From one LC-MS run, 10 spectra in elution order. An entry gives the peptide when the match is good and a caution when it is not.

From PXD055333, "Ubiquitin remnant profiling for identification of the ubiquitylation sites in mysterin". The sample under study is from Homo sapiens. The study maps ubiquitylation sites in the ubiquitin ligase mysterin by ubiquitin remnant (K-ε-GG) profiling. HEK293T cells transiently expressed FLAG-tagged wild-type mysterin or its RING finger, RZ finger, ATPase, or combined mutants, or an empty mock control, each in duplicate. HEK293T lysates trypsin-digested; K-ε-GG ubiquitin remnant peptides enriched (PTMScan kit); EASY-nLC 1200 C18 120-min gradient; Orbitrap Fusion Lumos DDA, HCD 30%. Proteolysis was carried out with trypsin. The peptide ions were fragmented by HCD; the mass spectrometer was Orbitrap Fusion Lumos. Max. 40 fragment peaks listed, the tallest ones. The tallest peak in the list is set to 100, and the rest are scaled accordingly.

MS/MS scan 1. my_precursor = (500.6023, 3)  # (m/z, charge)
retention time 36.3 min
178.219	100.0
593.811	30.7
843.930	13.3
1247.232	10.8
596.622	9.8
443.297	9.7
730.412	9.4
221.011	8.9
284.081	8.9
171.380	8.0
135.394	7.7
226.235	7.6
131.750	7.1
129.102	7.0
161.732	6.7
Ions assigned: y(10)^2 (593.811)
Suggested sequence: KQGK[GG]QEAADAALR
Confidence: 0.50
Close rivals: K[GG]QGKQEAADAALR (0.10)
The fragments leave the site open.

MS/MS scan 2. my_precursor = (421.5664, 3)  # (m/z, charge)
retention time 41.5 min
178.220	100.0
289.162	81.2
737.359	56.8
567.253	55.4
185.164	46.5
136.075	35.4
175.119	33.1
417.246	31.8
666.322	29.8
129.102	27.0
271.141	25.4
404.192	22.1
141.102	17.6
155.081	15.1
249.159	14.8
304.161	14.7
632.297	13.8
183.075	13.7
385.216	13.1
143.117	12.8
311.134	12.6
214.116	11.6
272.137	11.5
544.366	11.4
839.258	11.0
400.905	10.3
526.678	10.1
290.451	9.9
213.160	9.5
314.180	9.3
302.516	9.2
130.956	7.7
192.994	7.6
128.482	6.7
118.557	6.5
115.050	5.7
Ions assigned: y(2) (289.162), y(6) (737.359), y(4) (567.253), a(2) (185.164), Y immonium (136.075), y(1) (175.119), y(5) (666.322), y(3) (404.192), y(2)-NH3 (272.137), b(2) (213.160), internal AK[GG] (314.180)
Suggested sequence: IVAK[GG]AVYDNR
Confidence: 0.99
Close rivals: none
Calculated mass: 1261.6779 Da
Precursor error: -0.4 ppm
Bonds covered: 7 of 9
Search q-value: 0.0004

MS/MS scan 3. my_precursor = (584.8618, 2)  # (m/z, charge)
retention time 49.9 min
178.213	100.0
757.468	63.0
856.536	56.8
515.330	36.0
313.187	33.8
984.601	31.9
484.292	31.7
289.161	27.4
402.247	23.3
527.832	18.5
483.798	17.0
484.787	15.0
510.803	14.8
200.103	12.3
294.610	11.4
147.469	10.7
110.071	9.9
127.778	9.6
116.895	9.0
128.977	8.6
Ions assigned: y(5) (757.468), y(6) (856.536), y(4) (515.330), b(3) (313.187), y(7) (984.601), y(7)-NH3^2 (484.292), y(2) (289.161), y(3) (402.247), internal AQ (200.103)
Suggested sequence: LAQVK[GG]LLNR
Confidence: 0.99
Close rivals: none
Calculated mass: 1167.7088 Da
Precursor error: +0.2 ppm
Bonds covered: 6 of 8
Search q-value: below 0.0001

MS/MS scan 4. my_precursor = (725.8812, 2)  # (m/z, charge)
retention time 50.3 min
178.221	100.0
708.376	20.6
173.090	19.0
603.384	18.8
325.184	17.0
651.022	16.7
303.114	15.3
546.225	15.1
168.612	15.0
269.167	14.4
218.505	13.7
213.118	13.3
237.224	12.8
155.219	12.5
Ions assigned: b(2) (173.090), y(4) (603.384)
Suggested sequence: TAAENDFVTLK[GG]K
Confidence: 0.55
Close rivals: TAAENDFVTLKK[GG] (0.05)
The fragments leave the site open.

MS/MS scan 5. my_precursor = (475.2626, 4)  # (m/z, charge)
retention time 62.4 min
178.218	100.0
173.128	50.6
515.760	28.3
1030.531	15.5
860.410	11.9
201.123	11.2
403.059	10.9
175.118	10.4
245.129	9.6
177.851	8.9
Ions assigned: a(2) (173.128), y(9)^2 (515.760), b(2) (201.123), y(1) (175.118)
Suggested sequence: SLVK[GG]VNLSGC[Carbamidomethyl]HLTSLR
Confidence: 0.60
Close rivals: none

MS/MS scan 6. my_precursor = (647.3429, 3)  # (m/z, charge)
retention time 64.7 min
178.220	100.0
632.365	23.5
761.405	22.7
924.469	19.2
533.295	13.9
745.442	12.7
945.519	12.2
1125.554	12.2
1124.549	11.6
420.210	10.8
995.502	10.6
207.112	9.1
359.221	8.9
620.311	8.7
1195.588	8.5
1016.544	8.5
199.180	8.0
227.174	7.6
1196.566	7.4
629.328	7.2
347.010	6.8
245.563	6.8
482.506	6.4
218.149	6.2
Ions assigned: y(6) (632.365), y(7) (761.405), y(8) (924.469), y(5) (533.295), b(5) (745.442), b(7) (945.519), y(10) iso1 (1125.554), y(10) (1124.549), y(4) (420.210), y(9) (995.502), y(11) (1195.588), b(8) (1016.544), y(2) (218.149)
Suggested sequence: KFK[GG]QVAEAYEVLSDAK
Confidence: 0.70
Close rivals: K[GG]FKQVAEAYEVLSDAK (0.30)
The fragments leave the site open.

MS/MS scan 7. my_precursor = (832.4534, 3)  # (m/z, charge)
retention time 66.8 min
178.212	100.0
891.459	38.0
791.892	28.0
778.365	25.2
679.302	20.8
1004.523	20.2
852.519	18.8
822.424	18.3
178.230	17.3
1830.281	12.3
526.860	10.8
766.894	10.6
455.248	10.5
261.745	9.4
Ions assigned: y(8) (891.459), y(7) (778.365), y(6) (679.302), y(9) (1004.523), b(8) (852.519), y(14)^2 (822.424)
Suggested sequence: KITGIEPLPGENK[GG]ILVTSNDSR
Confidence: 0.60
Close rivals: none

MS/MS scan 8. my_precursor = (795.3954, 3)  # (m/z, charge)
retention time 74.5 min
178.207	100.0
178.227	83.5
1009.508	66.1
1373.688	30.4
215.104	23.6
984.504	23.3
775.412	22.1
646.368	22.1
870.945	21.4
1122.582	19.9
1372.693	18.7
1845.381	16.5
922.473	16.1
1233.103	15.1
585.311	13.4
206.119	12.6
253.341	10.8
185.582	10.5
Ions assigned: y(8) (1009.508), y(11) iso1 (1373.688), b(2) (215.104), y(6) (775.412), y(5) (646.368), y(15)^2 (870.945), y(9) (1122.582), y(11) (1372.693), y(7) (922.473)
Suggested sequence: VDVGGSEPASLSYLSFEGATK[GG]R
Confidence: 0.90
Close rivals: none
Calculated mass: 2383.1656 Da
Precursor error: -0.5 ppm
Bonds covered: 8 of 21
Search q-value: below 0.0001

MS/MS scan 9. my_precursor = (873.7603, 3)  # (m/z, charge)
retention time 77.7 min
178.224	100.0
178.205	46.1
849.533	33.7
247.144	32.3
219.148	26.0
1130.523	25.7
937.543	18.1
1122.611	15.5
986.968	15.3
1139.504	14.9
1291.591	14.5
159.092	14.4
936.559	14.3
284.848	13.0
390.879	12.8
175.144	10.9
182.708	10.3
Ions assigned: y(6) (849.533), b(2) (247.144), a(2) (219.148), y(18)^2 (1130.523), y(16)^2 (986.968), W immonium (159.092), y(7) (936.559)
Suggested sequence: VFIWTC[Carbamidomethyl]DDASSNTWSPK[GG]LLHK
Confidence: 0.85
Close rivals: none
Calculated mass: 2618.2588 Da
Precursor error: +0.1 ppm
Bonds covered: 5 of 20
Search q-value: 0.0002

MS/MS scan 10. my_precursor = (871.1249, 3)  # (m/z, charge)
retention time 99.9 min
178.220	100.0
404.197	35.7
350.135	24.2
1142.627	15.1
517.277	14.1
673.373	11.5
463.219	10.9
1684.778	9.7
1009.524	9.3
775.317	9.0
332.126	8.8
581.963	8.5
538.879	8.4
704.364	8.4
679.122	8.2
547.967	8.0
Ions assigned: y(3) (404.197), b(3) (350.135), y(9) (1142.627), y(4) (517.277), y(6) (673.373), b(4) (463.219), y(16)-H2O^2 (1009.524), b(3)-H2O (332.126), b(6) (704.364)
Suggested sequence: FSDLIQLVDFYQLNK[GG]GVLPC[Carbamidomethyl]K
Confidence: 0.90
Close rivals: none
Calculated mass: 2610.3516 Da
Precursor error: +0.5 ppm
Bonds covered: 7 of 20
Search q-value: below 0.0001